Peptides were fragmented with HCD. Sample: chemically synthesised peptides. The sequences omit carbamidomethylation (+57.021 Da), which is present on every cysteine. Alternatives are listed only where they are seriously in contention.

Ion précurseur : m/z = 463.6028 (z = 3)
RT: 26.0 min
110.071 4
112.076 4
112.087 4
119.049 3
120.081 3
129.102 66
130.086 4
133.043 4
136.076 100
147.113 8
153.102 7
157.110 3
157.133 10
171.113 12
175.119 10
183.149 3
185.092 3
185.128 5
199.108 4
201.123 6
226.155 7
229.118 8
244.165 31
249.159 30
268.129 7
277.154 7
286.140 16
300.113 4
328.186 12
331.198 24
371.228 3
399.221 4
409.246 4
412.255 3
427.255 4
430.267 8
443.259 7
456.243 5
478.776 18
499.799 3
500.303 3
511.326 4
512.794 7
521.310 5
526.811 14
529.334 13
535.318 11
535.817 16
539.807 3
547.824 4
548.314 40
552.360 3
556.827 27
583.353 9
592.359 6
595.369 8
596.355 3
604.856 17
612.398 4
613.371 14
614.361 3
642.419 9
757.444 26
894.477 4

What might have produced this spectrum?
YLAICRPLRAR (confidence 99%)

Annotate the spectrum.
136.076 immonium Y; 548.314 y9-NH3++; 249.159 a2; 556.827 y9++; 604.856 y10-NH3++; 613.371 y10++; 175.119 y1; 595.369 y5-NH3; 277.154 b2; 512.794 y8-NH3++; 521.310 y8++; 612.398 y5; 409.246 y10+++; 133.043 immonium C(cam); 112.087 immonium R-NH3; 157.110 y1-H2O